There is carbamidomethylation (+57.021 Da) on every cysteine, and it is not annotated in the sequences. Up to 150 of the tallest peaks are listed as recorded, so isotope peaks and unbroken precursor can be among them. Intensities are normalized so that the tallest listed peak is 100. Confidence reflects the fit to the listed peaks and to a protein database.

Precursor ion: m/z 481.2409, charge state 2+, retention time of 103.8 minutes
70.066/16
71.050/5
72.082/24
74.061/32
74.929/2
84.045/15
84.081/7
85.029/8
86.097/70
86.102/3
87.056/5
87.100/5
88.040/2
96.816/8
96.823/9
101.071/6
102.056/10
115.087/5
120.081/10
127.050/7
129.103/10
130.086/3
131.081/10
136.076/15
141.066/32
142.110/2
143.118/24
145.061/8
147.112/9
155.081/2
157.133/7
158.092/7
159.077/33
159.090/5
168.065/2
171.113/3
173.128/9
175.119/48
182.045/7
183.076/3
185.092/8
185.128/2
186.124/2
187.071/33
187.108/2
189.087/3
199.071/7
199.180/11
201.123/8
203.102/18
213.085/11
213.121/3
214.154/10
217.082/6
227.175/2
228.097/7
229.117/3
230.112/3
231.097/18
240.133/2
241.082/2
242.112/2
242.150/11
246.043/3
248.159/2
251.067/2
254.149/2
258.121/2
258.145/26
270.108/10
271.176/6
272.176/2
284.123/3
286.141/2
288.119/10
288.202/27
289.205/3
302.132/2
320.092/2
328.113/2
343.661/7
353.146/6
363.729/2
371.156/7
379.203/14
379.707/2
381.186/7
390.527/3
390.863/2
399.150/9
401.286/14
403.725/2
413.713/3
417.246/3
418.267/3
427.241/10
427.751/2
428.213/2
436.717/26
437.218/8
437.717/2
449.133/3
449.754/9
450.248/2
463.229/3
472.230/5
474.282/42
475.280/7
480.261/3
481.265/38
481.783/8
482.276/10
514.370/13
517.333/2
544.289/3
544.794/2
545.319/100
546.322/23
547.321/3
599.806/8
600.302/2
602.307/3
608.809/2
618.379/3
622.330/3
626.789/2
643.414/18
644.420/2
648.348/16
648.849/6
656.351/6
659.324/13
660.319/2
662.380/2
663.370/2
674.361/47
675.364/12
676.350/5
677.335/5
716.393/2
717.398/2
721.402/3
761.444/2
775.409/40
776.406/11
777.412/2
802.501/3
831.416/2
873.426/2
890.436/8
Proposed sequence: ADTEAWLR
Confidence: 99%
Modifications: none
Elemental formula: C42H64N12O14
Theoretical neutral mass: 960.4665 Da
Mass error: +0.8 ppm
Explained intensity: 53%
Backbone bonds with an ion: 7 of 7
Annotation: Imm-T 74.061; Imm-E-H2O 84.045; Imm-L/I 86.097; Imm-L/I isotope 87.100; Imm-D 88.040; Imm-E 102.056; y(1)-NH3 158.092; a(2) 159.077; Imm-W 159.090; y(1) 175.119; b(2) 187.071; int(DT-CO) 189.087; int(DT-H2O) 199.071; int(TE-CO) 203.102; int(TE-H2O) 213.085; int(DT) 217.082; int(TE) 231.097; int(AW) 258.121; b(3)-H2O 270.108; y(2)-NH3 271.176; y(2)-NH3 isotope 272.176; int(TEA-H2O) 284.123; b(3) 288.119; y(2) 288.202; y(2) isotope 289.205; int(TEA) 302.132; y(6)-H2O++ 379.203; y(6)-H2O++ isotope 379.707; b(4)-H2O 399.150; y(7)-H2O++ 436.717; y(7)-H2O++ isotope 437.218; y(7)-H2O++ 2nd isotope 437.717; parent-H2O++ 472.230; y(3) 474.282; y(4) 545.319; y(4) isotope 546.322; y(4) 2nd isotope 547.321; y(5)-H2O 656.351; y(5) 674.361; y(5) isotope 675.364; y(6) 775.409; y(6) isotope 776.406; y(6) 2nd isotope 777.412; y(7) 890.436

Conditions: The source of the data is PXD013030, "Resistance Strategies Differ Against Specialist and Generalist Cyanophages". Conditions of this sample: organism: Synechococcus; treatment: uninfected. The peptides result from digestion with trypsin. Data were collected with HCD fragmentation on Q Exactive.